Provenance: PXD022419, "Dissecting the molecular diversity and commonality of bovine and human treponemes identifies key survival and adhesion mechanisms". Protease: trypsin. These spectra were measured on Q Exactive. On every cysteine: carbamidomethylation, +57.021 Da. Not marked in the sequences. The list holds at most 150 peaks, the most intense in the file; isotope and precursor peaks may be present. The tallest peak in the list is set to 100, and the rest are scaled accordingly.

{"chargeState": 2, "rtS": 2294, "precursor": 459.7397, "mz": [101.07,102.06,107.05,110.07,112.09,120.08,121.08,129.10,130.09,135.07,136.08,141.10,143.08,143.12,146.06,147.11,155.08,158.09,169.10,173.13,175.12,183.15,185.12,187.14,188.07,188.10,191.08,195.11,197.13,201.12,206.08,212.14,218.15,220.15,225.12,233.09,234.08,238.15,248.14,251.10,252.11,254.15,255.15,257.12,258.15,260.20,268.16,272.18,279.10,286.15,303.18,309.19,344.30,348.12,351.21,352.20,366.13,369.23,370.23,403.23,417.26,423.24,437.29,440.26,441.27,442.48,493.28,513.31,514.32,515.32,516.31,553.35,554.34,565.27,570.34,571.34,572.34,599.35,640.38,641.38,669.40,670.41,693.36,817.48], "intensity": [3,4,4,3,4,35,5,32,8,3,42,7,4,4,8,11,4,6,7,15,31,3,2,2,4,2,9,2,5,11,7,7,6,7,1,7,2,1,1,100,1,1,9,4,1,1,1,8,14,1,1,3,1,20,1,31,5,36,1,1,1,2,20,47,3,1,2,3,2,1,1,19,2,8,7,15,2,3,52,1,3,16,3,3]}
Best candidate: DYSLAPPR (near certain, 99%)
Modified residues: none
Molecular formula: C41H63N11O13
Calculated monoisotopic mass: 917.4607 Da
Explained intensity: 61%
Backbone bonds with an ion: 6 of 7
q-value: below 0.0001
From protein: Phosphopentomutase (deoB, A0AAE6M909)
Protein positions: 210-217
Residues whose order the peaks leave open: D1-Y2
Annotated peaks:
mz,ion
112.09,imm(R-NH3)
136.08,imm(Y)
141.10,AP-CO internal
158.09,y1-NH3
169.10,AP internal
173.13,SL-CO internal
175.12,y1
195.11,PP internal
201.12,SL internal
251.10,a2
252.11,a2 isotope
255.15,y2-NH3
272.18,y2
279.10,b2
348.12,b3-H2O
351.21,y3-H2O
352.20,y3-NH3
366.13,b3
369.23,y3
370.23,y3 isotope
423.24,y4-NH3
440.26,y4
441.27,y4 isotope
553.35,y5
640.38,y6
641.38,y6 isotope